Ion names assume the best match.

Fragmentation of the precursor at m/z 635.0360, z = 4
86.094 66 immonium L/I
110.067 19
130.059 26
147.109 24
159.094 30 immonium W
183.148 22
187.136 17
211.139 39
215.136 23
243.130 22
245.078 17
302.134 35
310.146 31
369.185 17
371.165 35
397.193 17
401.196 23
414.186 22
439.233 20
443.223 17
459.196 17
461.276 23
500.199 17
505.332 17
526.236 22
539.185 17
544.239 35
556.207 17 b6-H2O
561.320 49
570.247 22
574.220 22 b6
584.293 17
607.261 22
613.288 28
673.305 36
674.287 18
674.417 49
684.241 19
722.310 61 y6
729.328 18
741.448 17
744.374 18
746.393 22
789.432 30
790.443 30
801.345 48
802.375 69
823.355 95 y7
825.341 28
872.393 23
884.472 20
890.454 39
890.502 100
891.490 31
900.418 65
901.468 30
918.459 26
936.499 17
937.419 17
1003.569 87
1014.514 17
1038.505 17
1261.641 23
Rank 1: NTGDADQWC[+57.0215]PLLETLTDAEMEK [0.60]

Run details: organism=Homo sapiens. The sample: material: induced pluripotent stem cells; strain: 32R1-P32. Protease: trypsin. Data were collected on TripleTOF 5600.